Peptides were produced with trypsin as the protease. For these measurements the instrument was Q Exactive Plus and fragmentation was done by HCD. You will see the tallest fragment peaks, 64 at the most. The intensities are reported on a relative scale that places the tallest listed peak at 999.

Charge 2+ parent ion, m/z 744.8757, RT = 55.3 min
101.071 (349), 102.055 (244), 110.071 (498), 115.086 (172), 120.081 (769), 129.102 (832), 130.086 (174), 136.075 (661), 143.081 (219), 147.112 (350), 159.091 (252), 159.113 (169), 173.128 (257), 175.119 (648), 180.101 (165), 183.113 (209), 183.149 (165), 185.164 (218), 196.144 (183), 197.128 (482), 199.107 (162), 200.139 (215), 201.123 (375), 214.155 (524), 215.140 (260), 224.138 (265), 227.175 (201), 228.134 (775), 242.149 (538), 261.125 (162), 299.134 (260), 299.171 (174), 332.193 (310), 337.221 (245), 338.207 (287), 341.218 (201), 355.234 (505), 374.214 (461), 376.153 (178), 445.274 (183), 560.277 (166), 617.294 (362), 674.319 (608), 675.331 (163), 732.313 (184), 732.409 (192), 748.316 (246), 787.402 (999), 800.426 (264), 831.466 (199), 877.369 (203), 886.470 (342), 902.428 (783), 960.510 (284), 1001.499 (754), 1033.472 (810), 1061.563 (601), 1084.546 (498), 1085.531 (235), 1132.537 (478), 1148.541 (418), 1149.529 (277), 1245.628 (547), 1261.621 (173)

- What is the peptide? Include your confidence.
  #1 GGIIM(ox)DVINADQAR [confident]

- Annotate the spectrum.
    101.071 Imm-Q
  175.119 y1
  200.139 a3
  228.134 b3
  299.171 internal INA
  341.218 b4
  374.214 y3
  376.153 internal IM(ox)D
  560.277 y5
  674.319 y6
  787.402 y7
  886.470 y8
  1001.499 y9
  1148.541 y10
  1261.621 y11

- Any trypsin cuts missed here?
  No missed cleavages.